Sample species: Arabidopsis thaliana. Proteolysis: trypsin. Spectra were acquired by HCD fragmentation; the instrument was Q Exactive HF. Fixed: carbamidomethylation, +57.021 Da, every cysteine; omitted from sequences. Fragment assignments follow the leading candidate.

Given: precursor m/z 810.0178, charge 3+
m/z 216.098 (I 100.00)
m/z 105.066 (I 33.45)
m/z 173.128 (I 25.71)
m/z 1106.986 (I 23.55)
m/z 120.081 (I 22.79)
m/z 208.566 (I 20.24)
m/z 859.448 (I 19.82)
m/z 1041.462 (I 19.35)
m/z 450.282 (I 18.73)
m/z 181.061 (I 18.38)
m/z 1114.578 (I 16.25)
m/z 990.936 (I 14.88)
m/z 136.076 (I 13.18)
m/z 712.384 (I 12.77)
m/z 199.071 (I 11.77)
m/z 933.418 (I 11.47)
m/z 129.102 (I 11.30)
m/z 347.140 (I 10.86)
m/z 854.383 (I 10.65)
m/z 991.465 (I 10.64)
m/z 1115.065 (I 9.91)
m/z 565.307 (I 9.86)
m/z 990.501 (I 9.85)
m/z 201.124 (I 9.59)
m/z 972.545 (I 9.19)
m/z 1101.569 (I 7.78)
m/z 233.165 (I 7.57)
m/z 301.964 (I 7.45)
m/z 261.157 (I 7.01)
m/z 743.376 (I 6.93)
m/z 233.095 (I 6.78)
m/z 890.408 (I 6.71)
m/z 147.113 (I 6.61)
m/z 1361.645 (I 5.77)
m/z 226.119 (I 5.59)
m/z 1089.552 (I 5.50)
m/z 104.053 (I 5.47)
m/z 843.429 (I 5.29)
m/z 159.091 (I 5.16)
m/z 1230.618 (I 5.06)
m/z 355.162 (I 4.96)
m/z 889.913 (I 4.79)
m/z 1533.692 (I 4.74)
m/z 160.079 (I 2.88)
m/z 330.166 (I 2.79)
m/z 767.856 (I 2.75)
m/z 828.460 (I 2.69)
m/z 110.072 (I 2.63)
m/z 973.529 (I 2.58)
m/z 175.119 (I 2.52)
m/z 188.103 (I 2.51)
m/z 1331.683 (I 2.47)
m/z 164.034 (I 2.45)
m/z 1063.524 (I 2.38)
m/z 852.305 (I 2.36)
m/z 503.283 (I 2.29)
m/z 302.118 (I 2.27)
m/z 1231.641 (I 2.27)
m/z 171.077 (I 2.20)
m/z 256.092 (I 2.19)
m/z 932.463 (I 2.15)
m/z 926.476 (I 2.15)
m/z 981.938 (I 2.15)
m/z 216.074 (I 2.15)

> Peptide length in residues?
The peptide is 21 residues long.

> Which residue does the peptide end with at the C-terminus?
Lysine, symbol K.

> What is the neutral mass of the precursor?
Applying (m/z − 1.00728) × 3 yields 2427.032 Da.

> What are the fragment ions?
104.053 (immonium M); 120.081 (immonium F); 129.102 (y1-H2O); 147.113 (y1); 188.103 (a2); 199.071 (b2-NH3); 216.098 (b2); 233.095 (int. MT); 347.140 (b3); 450.282 (y3); 565.307 (y4); 712.384 (y5); 854.383 (y14 2+); 859.448 (y6); 889.913 (y15 2+); 890.408 (y15 2+ 13C); 933.418 (y16 2+); 972.545 (y7); 981.938 (y17-H2O 2+); 990.936 (y17 2+); 1041.462 (y18 2+); 1101.569 (y8); 1106.986 (y19 2+); 1230.618 (y9); 1361.645 (y10); 1533.692 (y12)

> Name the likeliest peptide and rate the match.
SQMTDSASSGDMEEIFFDFRK, probability 99%